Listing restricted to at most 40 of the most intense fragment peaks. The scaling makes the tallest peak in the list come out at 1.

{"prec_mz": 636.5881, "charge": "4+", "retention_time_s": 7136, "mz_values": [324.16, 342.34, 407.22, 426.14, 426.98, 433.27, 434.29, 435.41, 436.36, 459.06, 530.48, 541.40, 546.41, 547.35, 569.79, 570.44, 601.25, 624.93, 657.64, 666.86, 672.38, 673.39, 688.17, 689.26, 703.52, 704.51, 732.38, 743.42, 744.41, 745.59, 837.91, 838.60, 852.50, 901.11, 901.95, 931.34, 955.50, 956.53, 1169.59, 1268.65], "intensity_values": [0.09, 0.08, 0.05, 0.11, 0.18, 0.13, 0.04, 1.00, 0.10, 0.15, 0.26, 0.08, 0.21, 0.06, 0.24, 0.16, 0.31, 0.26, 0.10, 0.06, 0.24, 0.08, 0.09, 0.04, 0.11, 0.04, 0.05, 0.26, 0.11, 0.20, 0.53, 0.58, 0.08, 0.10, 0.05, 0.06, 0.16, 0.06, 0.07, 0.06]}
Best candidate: [+229.1629]-VDIDAPDVDVHGPDWH[+57.0215]LK[+229.1629]
Reliability: low
Neutral mass: 2542.323 Da
Annotation:
y3^2	342.34
y4^2	435.41
y6^2	541.40
y7^2	569.79
y9^2	688.17
y9^3	459.06
y10^2	745.59
y11^3	530.48
y13^2	901.11
y13^3	601.25
y14^3	624.93
b4	672.38
b5	743.42
b7	955.50
b9	1169.59
b10	1268.65
b11^2	703.52
b14^2	837.91
b15^2	931.34
y12^2 or y4-NH3	852.50
b4+i	673.39
b5+i	744.41
b7+i	956.53

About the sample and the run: The sample analysed here came from Homo sapiens. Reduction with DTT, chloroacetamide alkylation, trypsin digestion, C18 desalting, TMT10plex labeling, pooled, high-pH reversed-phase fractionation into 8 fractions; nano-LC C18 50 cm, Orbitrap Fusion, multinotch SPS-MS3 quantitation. Protease for the digest: trypsin. Spectra from Orbitrap Fusion, fragmentation method CID. Low-resolution MS/MS; allow 0.5 m/z on fragment masses.